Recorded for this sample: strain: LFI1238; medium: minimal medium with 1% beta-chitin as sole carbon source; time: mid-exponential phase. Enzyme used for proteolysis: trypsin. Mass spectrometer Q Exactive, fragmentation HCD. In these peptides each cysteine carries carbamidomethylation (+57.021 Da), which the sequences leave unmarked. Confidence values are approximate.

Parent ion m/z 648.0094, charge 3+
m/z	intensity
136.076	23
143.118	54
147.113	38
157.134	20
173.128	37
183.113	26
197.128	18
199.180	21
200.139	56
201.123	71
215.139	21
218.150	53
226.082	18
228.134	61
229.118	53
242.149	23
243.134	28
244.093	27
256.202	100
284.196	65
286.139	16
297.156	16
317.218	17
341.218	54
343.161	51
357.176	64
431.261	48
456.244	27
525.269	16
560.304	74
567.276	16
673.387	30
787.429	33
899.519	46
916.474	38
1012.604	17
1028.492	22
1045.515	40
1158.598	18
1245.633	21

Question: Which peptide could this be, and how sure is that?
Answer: GAIDLNLSLEENLENVAK
Reliability: confident, 99%
Other candidates: n/a

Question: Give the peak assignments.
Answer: 147.11 (y1), 200.14 (y2-H2O), 201.12 (y2-NH3), 215.14 (internal-LE-CO), 218.15 (y2), 226.08 (internal-EN-H2O), 228.13 (internal-LN), 229.12 (internal-ID), 242.15 (b3), 243.13 (internal-LE), 244.09 (internal-EN), 317.22 (y3), 341.22 (internal-LNL), 343.16 (internal-DLN), 357.18 (b4), 431.26 (y4), 456.24 (internal-IDLN), 560.30 (y5), 567.28 (b6-NH3), 673.39 (y6), 787.43 (y7), 916.47 (y8), 1028.49 (y9-NH3), 1045.52 (y9), 1158.60 (y10), 1245.63 (y11)